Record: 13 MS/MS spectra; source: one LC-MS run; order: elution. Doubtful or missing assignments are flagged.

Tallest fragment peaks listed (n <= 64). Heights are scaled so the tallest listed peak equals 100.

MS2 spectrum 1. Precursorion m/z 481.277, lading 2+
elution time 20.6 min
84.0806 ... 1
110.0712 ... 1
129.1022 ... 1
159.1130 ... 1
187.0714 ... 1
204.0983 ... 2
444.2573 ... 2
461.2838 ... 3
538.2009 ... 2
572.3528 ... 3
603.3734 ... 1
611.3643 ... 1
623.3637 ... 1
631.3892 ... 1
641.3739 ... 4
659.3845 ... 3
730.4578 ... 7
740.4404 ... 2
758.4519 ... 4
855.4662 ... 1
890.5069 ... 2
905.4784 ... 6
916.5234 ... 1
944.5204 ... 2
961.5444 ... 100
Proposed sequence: RLSSKSVNA
Conf.: 0.90
Protein: Tumor necrosis factor receptor superfamily member 6 (FAS, P25445)
Ions assigned:
ion	m/z
Imm-K-NH3	84.0806
y2-NH3	187.0714
y2	204.0983
b4	444.2573
b5	572.3528
a6	631.3892
b6-H2O	641.3739
b6	659.3845
a7	730.4578
b7-H2O	740.4404
b7	758.4519
b8-NH3	855.4662
p	961.5444

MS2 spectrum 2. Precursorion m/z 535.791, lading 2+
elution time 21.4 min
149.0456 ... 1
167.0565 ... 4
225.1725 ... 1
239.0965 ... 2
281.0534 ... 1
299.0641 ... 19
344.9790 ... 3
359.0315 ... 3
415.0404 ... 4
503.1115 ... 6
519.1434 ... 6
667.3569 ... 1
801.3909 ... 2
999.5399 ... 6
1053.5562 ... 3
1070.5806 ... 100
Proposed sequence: RLPNGEGTRA
Conf.: 0.60
Ions assigned:
ion	m/z
b6	667.3569
y8	801.3909

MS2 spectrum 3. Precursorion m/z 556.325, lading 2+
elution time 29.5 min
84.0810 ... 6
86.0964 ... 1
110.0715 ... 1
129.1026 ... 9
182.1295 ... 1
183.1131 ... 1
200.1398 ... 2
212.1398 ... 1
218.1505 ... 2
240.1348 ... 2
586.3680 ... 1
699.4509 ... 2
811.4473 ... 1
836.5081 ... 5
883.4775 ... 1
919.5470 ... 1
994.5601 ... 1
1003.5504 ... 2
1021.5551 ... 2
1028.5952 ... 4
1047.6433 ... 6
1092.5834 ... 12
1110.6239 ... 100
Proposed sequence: KM[+15.9949]HLQRALV
Conf.: 0.90
Protein: Transforming growth factor beta-3 proprotein (TGFB3, P10600)
Ions assigned:
ion	m/z
Imm-K-NH3	84.0810
Imm-L/I	86.0964
Imm-H	110.0715
b2-CH4SO	212.1398
y5	586.3680
y6	699.4509
y7	836.5081
y8-CH4SO	919.5470
b8	994.5601

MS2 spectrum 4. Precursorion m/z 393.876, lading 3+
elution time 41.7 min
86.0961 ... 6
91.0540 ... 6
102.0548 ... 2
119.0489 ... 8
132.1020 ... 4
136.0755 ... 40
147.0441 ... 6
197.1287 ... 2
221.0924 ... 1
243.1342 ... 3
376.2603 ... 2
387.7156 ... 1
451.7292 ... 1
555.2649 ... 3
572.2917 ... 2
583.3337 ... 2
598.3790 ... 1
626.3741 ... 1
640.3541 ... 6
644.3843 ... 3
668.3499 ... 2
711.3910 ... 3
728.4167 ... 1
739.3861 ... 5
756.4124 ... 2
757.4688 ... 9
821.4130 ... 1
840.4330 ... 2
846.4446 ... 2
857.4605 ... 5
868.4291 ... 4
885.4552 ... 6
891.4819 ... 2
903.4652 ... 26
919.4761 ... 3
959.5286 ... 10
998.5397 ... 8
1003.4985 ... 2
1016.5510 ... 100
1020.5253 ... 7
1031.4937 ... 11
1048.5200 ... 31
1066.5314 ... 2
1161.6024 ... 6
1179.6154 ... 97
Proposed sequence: YGSDRRLAEL
Conf.: 0.98
Protein: RNA-binding protein 14 (RBM14, Q96PK6)
Ions assigned:
ion	m/z
Imm-L/I	86.0961
Imm-E	102.0548
y1	132.1020
Imm-Y	136.0755
b2	221.0924
y2-H2O	243.1342
b8-NH3²⁺	451.7292
y6	757.4688
a8	891.4819
b8	919.4761
y8	959.5286
y9-H2O	998.5397
y9	1016.5510
a9	1020.5253
b9-NH3	1031.4937
b9	1048.5200
p	1179.6154

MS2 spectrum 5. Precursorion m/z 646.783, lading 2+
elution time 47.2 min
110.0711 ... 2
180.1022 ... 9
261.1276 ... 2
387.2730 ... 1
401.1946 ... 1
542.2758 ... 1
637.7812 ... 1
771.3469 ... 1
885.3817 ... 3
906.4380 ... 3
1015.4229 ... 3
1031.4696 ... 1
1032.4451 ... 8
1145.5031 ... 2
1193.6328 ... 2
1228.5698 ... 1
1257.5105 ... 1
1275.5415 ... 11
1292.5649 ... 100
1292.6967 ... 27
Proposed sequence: IM[+15.9949]FSGHLNDNE
Conf.: 0.90
Protein: Importin-9 (IPO9, Q96P70)
Ions assigned:
ion	m/z
Imm-H	110.0711
b2	261.1276
p-H2O²⁺	637.7812
y8	885.3817
y9-NH3	1015.4229
b9	1031.4696
y9	1032.4451
b10	1145.5031
p	1292.5649

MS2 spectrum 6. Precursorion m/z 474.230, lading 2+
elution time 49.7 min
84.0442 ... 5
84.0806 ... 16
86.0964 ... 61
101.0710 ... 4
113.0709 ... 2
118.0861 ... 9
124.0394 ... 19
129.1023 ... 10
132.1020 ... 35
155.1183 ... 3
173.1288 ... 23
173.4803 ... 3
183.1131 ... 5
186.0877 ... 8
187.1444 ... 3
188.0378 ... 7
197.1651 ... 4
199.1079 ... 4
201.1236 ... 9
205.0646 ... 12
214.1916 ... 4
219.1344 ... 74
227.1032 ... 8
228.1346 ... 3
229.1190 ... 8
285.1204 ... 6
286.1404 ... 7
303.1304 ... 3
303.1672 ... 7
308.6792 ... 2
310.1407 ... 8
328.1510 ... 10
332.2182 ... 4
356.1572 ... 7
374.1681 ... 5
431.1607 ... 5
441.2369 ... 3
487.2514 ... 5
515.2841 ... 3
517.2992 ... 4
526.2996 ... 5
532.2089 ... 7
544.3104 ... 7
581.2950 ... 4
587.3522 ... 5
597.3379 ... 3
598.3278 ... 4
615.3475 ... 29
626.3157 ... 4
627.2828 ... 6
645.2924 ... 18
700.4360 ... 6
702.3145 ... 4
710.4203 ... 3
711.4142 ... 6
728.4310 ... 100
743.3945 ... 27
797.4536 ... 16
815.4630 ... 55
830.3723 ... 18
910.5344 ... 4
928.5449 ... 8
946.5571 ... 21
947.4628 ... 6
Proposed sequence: GM[+15.9949]PETLGQV
Conf.: 0.99
Protein: TELO2-interacting protein 2 (TTI2, Q6NXR4)
Ions assigned:
ion	m/z
Imm-E-H2O	84.0442
Imm-L/I	86.0964
Imm-Q	101.0710
y1	118.0861
b2	205.0646
y2-H2O	228.1346
y2-NH3	229.1190
y3-NH3	286.1404
y3	303.1672
internal-PET-H2O	310.1407
internal-PET	328.1510
b4	431.1607
internal-PETL	441.2369
y5	517.2992
b5	532.2089
b6-CH4SO	581.2950
internal-PETLGQ	626.3157
b6-H2O	627.2828
b6	645.2924
b7	702.3145
y7	743.3945
b8	830.3723

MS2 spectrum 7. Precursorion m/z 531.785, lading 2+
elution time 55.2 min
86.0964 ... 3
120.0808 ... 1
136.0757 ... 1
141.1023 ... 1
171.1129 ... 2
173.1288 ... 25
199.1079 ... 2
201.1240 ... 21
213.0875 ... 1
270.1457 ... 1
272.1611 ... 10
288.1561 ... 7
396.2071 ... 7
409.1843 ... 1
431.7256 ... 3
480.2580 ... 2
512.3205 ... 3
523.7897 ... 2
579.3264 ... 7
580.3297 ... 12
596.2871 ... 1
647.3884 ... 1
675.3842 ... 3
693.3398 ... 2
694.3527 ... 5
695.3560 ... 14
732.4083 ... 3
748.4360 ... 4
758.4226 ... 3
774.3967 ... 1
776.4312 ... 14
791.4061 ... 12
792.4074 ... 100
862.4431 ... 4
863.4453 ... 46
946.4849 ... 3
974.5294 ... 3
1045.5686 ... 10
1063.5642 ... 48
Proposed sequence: SLAPDGRTFV
Conf.: 0.90
Protein: Guanine nucleotide-binding protein G(I)/G(S)/G(T) subunit beta-2 (GNB2, P62879)
Ions assigned:
ion	m/z
Imm-L/I	86.0964
Imm-F	120.0808
a2	173.1288
b2	201.1240
b3	272.1611
y7²⁺	396.2071
y8²⁺	431.7256
y5	579.3264
y6	694.3527
y7	791.4061
y8	862.4431
Apparently also in the isolation window: RLLEYTPTA, charge 2, m/z 532.29; its peaks: y3 288.1561, b4 512.3205, b5 675.3842, b6 776.4312, b8 974.5294

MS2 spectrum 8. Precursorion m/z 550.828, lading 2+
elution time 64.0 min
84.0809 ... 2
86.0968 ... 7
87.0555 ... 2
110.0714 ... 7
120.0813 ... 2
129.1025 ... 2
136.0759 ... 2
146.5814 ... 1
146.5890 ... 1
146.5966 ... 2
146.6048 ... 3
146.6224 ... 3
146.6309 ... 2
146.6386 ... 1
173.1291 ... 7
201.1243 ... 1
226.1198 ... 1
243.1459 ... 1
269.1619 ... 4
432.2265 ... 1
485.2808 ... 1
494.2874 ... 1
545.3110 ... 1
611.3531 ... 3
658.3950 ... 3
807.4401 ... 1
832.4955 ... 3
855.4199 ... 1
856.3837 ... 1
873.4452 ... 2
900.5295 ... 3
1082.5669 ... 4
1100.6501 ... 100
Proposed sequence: SLNKLLYHL
Conf.: 0.98
Protein: E3 ubiquitin-protein ligase listerin (LTN1, O94822)
Ions assigned:
ion	m/z
Imm-K-NH3	84.0809
Imm-L/I	86.0968
Imm-N	87.0555
Imm-H	110.0714
Imm-Y	136.0759
a2	173.1291
b2	201.1243
y2	269.1619
y3	432.2265
b8²⁺	485.2808
y4	545.3110
y5	658.3950
b7	832.4955
y7	900.5295
p	1100.6501

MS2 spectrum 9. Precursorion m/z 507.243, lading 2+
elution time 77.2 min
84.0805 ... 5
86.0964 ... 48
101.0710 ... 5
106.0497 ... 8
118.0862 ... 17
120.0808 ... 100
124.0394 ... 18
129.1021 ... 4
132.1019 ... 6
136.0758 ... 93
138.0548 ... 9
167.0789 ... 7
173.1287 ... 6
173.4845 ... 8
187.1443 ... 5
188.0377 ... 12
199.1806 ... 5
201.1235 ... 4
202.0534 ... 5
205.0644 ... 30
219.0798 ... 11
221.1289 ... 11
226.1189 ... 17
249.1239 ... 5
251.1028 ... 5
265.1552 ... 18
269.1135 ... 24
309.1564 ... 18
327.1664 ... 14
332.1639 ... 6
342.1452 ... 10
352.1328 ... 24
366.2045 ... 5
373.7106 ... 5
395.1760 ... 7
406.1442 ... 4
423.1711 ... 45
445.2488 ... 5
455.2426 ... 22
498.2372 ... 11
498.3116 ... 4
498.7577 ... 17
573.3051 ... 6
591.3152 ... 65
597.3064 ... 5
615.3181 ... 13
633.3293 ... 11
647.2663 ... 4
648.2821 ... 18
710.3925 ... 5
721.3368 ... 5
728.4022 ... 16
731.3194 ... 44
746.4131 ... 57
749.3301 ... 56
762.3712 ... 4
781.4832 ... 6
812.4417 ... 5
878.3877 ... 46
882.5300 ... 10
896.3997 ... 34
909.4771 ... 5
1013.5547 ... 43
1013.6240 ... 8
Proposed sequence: GM[+15.9949]FAPQTFV
Conf.: 0.99
Protein: Ski-like protein (SKIL, P12757)
Ions assigned:
ion	m/z
Imm-Q	101.0710
y1	118.0862
Imm-F	120.0808
b2	205.0644
internal-TF-CO	221.1289
internal-PQ	226.1189
internal-TF	249.1239
y2	265.1552
internal-PQT-H2O	309.1564
internal-PQT	327.1664
b3	352.1328
y3	366.2045
a4	395.1760
b4	423.1711
p-H2O²⁺	498.2372
y5-H2O	573.3051
y5	591.3152
b6	648.2821
a7	721.3368
b7-H2O	731.3194
b7	749.3301
b8-H2O	878.3877
b8	896.3997

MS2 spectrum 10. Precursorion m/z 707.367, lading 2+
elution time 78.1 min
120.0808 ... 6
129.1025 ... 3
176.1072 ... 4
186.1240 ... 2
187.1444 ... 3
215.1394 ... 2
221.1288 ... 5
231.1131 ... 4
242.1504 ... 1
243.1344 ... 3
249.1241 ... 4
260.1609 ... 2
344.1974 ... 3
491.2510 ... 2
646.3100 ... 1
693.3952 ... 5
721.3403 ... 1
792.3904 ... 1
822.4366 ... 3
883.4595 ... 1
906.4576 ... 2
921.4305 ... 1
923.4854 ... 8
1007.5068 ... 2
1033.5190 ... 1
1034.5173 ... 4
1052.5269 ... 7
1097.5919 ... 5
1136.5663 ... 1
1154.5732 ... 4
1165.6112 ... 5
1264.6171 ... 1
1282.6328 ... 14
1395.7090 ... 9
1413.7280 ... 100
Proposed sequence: FTIETEGKTFQL
Conf.: 0.99
Protein: Glycine--tRNA ligase (GARS1, P41250)
Ions assigned:
ion	m/z
Imm-F	120.0808
a2	221.1288
b2-H2O	231.1131
y2-H2O	242.1504
y2-NH3	243.1344
b2	249.1241
y2	260.1609
b3-H2O	344.1974
b4	491.2510
y6	693.3952
b6	721.3403
y7	822.4366
b8	906.4576
y8	923.4854
b9	1007.5068
y9-H2O	1034.5173
y9	1052.5269
b10-H2O	1136.5663
b10	1154.5732
y10	1165.6112
b11-H2O	1264.6171
b11	1282.6328
p	1413.7280

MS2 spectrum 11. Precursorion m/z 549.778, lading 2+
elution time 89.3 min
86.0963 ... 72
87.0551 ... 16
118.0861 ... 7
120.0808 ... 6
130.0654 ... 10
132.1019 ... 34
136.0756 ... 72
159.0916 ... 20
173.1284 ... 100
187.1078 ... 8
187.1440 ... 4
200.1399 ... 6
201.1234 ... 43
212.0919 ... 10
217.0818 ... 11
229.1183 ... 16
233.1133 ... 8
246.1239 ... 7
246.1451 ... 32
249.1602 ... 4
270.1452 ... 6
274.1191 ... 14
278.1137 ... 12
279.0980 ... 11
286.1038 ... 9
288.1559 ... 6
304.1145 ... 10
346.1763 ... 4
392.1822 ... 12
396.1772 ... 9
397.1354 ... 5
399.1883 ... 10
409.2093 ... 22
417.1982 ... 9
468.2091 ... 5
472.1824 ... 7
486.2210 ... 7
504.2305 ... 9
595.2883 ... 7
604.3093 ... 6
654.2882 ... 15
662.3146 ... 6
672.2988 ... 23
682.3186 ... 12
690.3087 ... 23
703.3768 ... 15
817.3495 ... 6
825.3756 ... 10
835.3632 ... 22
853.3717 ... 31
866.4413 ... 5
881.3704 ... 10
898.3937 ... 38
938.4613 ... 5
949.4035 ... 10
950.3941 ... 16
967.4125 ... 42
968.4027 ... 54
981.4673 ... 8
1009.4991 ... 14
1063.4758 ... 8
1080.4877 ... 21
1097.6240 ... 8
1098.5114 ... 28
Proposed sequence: SLQQFVYDV
Conf.: 0.98
Protein: Death-associated protein kinase 1 (DAPK1, P53355)
Ions assigned:
ion	m/z
Imm-L/I	86.0963
y1	118.0861
Imm-F	120.0808
Imm-Y	136.0756
a2	173.1284
b2	201.1234
y2	233.1133
y3	396.1772
b5	604.3093
b6	703.3768
b7	866.4413
b8	981.4673
Apparently also in the isolation window: SLSESWYNL, charge 2, m/z 549.76; its peaks: y1 132.1019, y2 246.1451, b3 288.1559, y3 409.2093, b4 417.1982, b5 504.2305, y4 595.2883, y5 682.3186, b6 690.3087, b7 853.3717, y7 898.3937, b8 967.4125

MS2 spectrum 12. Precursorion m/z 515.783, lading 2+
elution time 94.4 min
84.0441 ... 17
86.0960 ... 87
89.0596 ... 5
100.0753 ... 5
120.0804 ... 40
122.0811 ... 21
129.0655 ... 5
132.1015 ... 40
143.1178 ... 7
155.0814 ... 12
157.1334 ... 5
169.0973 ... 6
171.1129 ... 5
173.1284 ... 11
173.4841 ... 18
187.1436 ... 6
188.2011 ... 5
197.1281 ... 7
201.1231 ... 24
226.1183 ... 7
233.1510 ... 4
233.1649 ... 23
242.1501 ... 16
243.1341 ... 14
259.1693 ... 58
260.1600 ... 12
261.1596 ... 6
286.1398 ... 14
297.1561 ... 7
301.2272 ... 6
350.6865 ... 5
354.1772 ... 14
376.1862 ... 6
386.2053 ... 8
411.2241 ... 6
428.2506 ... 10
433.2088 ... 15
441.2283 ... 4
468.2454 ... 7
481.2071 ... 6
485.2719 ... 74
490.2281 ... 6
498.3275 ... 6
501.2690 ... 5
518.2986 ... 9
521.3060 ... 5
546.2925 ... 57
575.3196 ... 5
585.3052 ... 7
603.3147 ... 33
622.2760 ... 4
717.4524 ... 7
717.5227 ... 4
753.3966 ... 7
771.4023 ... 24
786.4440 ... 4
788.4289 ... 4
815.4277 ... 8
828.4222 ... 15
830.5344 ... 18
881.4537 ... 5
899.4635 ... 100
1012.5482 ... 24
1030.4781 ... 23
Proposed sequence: FLDGLGPAQI
Conf.: 0.50
Alternative assignments: FLDGLGPAQL [0.50]
Ions assigned, assuming the first:
ion	m/z
Imm-Q-NH3	84.0441
Imm-L/I	86.0960
Imm-F	120.0804
y1	132.1015
internal-GL-CO	143.1178
internal-GP	155.0814
internal-PA	169.0973
internal-GL	171.1129
internal-GPA	226.1183
a2	233.1649
y2-H2O	242.1501
y2-NH3	243.1341
y2	260.1600
b2	261.1596
internal-LDG	286.1398
internal-PAQ	297.1561
internal-GPAQ	354.1772
b3	376.1862
y4-NH3	411.2241
y4	428.2506
b4	433.2088
y5-NH3	468.2454
y5	485.2719
a5	518.2986
b5	546.2925
a6	575.3196
b6-H2O	585.3052
b6	603.3147
b8-H2O	753.3966
b8	771.4023
b9-H2O	881.4537
b9	899.4635

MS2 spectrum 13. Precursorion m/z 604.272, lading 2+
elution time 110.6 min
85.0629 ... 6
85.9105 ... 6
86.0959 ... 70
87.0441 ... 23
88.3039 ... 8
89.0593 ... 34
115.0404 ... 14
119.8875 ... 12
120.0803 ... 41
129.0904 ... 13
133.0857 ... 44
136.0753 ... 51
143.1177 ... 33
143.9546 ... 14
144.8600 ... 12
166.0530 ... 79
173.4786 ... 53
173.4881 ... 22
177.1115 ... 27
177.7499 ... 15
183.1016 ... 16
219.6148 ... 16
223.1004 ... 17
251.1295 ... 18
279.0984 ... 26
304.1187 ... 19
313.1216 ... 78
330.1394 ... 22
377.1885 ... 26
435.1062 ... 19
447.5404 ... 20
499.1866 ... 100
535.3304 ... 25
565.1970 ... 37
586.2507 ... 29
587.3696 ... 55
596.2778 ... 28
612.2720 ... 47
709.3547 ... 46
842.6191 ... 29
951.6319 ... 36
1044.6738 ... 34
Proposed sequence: GIYDFIGEFM[+15.9949]
Conf.: 0.90
Protein: BOS complex subunit TMEM147 (TMEM147, Q9BVK8)
Ions assigned:
ion	m/z
Imm-L/I	86.0959
Imm-F	120.0803
Imm-Y	136.0753
a2	143.1177
y1	166.0530
internal-YD	279.0984
y2	313.1216
y4	499.1866
b5	596.2778
y5	612.2720
b6	709.3547

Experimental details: Origin (species): Homo sapiens. Conditions of this sample: run type: fraction series; strain: SK-N-MC expressing HLA-A*02:01; material: cells; health: Ewing sarcoma; treatment: untreated; extract: HLA class I peptides (bb7.2 immunoprecipitation); fraction: 8. Proteolytic digestion was not part of the sample preparation. Measured on Orbitrap Fusion.